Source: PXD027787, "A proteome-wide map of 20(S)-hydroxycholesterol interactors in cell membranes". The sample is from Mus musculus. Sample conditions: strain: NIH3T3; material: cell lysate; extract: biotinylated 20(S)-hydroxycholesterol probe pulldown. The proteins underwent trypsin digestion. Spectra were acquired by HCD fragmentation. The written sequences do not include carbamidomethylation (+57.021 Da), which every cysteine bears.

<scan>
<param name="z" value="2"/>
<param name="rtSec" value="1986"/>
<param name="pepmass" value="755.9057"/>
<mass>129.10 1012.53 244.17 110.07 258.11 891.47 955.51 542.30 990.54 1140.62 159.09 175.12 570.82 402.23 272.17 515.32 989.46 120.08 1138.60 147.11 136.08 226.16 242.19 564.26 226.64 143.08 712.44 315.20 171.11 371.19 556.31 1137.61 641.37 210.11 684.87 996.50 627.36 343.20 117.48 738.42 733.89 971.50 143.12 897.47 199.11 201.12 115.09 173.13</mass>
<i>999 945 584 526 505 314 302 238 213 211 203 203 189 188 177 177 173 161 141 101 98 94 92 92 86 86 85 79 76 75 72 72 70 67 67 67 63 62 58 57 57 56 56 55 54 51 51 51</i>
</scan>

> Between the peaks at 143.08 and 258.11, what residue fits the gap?
The gap equals 115.03 and corresponds to aspartate (D), which has a residue mass of 115.03.

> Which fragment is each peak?
115.09 -> a1 | 129.10 -> y1-H2O | 143.08 -> b1 | 147.11 -> y1 | 173.13 -> IS-CO internal | 201.12 -> IS internal | 226.16 -> y2-H2O | 242.19 -> LK internal | 244.17 -> y2 | 258.11 -> b2 | 315.20 -> y3 | 343.20 -> a3 | 371.19 -> b3 | 402.23 -> y4 | 515.32 -> y5 | 556.31 -> b5 | 570.82 -> y11 2+ | 627.36 -> y12 2+ | 684.87 -> y13 2+ | 955.51 -> y9 | 996.50 -> b9 | 1012.53 -> y10 | 1140.62 -> y11

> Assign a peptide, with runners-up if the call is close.
  (carb)-VDLKGPEVDISAPK [0.85]

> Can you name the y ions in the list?
y1, y2, y3, y4, y5, y9, y10, y11, y12 and y13.

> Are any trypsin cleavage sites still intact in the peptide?
Missed cleavages: 1; C-terminal to K4.

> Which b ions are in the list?
b1, b2, b3, b5 and b9.

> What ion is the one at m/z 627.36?
The ion y12 2+ gives the peak at m/z 627.36; it corresponds to the last 12 residues (LKGPEVDISAPK), charge 2+.